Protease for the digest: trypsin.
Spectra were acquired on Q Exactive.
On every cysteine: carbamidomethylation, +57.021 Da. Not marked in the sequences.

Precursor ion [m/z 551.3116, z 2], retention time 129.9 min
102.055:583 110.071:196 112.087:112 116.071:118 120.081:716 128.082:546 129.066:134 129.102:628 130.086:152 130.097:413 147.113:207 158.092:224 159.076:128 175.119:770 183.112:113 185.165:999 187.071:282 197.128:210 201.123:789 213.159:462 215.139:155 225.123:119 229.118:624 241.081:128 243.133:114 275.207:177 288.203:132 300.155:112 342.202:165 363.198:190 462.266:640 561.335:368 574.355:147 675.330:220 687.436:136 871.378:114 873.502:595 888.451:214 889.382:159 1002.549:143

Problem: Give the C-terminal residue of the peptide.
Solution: K = lysine.

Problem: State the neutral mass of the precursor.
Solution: Take the m/z, subtract 1.00728, multiply what remains by 2, and you get 1100.609 Da.

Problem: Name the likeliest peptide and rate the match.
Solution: VEGEIDALKK, 0.99

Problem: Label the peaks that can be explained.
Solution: Imm-E (102.055) | y1-H2O (129.102) | y1-NH3 (130.086) | y1 (147.113) | a2 (201.123) | b2 (229.118) | y2 (275.207) | int. GEI (300.155) | y5 (574.355) | y6 (687.436) | y8 (873.502) | y9 (1002.549)

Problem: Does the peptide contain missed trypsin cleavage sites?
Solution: 1, located after K9.